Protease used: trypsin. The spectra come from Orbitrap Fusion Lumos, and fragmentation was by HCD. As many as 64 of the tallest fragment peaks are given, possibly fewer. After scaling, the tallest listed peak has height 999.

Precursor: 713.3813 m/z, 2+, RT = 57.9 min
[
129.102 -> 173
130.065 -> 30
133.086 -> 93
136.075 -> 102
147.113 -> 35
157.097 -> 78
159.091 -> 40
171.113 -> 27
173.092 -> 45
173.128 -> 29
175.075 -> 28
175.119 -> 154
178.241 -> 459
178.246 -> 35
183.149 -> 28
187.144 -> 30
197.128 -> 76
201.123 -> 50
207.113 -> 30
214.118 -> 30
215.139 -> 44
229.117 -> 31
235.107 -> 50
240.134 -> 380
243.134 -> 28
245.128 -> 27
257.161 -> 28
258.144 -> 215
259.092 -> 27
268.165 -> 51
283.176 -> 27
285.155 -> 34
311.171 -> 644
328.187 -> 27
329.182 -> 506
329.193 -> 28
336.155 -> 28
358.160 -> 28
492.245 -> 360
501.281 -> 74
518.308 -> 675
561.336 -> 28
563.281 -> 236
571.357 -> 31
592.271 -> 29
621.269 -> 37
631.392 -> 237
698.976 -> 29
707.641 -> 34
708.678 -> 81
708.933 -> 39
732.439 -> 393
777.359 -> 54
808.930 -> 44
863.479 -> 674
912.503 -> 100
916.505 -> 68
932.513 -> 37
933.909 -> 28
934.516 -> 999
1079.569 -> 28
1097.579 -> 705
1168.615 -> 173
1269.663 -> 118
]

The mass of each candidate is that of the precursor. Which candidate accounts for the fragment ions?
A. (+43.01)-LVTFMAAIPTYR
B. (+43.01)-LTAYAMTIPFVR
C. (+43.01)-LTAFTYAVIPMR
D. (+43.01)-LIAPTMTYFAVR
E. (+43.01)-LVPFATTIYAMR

Answer: B ((+43.01)-LTAYAMTIPFVR). Ion types: b and y; matched: 3 for A, 14 for B, 7 for C, 3 for D and 3 for E.

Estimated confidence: 0.90
Annotation:
m/z 934.516: y8
m/z 1097.579: y9
m/z 518.308: y4
m/z 863.479: y7
m/z 311.171: b3-H2O
m/z 329.182: b3
m/z 732.439: y6
m/z 240.134: b2-H2O
m/z 492.245: b4
m/z 631.392: y5
m/z 563.281: b5
m/z 258.144: b2
m/z 129.102: a1
m/z 1168.615: y10
m/z 175.119: y1
m/z 1269.663: y11
m/z 136.075: immonium Y
m/z 157.097: b1
m/z 197.128: int(TI-H2O)
m/z 501.281: y4-NH3
m/z 916.505: y8-H2O
m/z 777.359: b7-H2O
m/z 235.107: int(AY)
m/z 173.092: int(TA)
m/z 215.139: int(TI)
m/z 187.144: int(TI-CO)
m/z 207.113: int(AY-CO)
m/z 336.155: int(TAY)
m/z 1079.569: y9-H2O
m/z 257.161: y2-NH3
m/z 245.128: int(PF)